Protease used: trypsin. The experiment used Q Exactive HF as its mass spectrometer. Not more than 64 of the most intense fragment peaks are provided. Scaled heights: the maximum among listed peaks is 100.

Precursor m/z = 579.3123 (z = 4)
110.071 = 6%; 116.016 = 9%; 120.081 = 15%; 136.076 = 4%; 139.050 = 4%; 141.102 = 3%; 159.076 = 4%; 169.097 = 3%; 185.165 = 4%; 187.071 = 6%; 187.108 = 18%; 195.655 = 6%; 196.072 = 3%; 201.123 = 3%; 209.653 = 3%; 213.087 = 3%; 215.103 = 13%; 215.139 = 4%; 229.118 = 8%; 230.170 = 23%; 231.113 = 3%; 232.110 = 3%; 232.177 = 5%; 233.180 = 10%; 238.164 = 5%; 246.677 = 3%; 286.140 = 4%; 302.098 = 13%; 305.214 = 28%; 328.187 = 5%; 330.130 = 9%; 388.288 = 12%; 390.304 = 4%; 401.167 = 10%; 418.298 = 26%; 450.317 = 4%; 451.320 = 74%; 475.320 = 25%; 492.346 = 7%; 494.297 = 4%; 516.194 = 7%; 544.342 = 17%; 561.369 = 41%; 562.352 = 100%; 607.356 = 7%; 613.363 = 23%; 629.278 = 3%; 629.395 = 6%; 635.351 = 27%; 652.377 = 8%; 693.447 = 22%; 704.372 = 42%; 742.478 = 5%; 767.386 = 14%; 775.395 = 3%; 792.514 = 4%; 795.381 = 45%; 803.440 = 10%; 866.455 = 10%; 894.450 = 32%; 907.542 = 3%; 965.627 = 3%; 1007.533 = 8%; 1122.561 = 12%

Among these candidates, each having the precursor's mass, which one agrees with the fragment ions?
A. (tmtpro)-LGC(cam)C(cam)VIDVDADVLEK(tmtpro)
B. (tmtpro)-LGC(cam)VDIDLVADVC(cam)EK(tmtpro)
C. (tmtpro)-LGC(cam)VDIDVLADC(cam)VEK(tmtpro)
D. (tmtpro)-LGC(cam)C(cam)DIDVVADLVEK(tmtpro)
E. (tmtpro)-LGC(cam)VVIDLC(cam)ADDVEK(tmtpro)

The answer is A. Matched b and y ion counts: 11 for A, 4 for B, 4 for C, 7 for D and 4 for E.

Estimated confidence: secure, 99%
Identified fragments: 451.320 -> y1 +K(tmtpro), 693.447 -> y3 +LE, 792.514 -> y4 +V, 907.542 -> y5 +D, 418.298 -> b1 +(tmtpro)-L, 475.320 -> b2 +G, 635.351 -> b3 +C(cam), 795.381 -> b4 +C(cam), 894.450 -> b5 +V, 1007.533 -> b6 +I, 1122.561 -> b7 +D, 562.352 -> y2-H2O, 390.304 -> a1, 607.356 -> a3, 767.386 -> a4, 866.455 -> a5, 159.076 -> internal-DA-CO, 187.071 -> internal-DA, 187.108 -> internal-DV-CO, 201.123 -> internal-ID-CO, 215.103 -> internal-DV, 229.118 -> internal-ID, 286.140 -> internal-VDA, 302.098 -> internal-DAD, 328.187 -> internal-VID, 330.130 -> internal-DVD, 401.167 -> internal-DVDA, 305.214 -> cleaved tag